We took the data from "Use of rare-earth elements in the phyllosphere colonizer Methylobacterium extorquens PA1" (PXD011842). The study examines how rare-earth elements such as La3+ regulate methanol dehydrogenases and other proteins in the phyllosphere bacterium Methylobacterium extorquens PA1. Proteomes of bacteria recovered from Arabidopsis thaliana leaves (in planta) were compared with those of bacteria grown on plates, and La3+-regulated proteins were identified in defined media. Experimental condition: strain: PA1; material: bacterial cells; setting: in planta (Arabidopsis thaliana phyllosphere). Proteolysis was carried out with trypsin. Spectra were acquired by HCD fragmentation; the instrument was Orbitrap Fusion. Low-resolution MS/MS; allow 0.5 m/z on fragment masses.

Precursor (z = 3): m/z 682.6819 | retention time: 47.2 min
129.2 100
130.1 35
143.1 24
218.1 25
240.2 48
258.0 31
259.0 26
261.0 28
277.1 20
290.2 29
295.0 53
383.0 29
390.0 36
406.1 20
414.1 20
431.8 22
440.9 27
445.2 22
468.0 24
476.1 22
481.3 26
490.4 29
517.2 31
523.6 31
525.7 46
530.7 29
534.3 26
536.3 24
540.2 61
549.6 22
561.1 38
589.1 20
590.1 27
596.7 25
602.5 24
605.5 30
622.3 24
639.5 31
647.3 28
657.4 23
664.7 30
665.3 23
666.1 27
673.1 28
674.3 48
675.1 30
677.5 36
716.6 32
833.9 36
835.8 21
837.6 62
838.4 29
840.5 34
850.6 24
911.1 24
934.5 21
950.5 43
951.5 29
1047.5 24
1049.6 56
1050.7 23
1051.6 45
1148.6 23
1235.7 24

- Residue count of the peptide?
  17 residues.

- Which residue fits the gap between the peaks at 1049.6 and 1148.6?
  Spacing 99.0 -> valine (V), residue mass 99.1.

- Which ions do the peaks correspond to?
  y2 218.1, b2-H2O 240.2, b2 258.0, b6++ 406.1, y4 445.2, y8++ 476.1, b8-H2O++ or b12-H2O+++ 490.4, y9++ 525.7, b10++ 605.5, b5-NH3 or y6-NH3 657.4, y6 or b5 674.3, y7 837.6, y7 13C 838.4, y8 or b16++ 950.5, y9 1049.6, y9 13C 1050.7, y10 1148.6, y11 1235.7

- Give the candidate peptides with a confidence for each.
  EKTEWHSVVIYNDNLAK (prob. 0.98)

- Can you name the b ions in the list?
  b2, b6 and b10.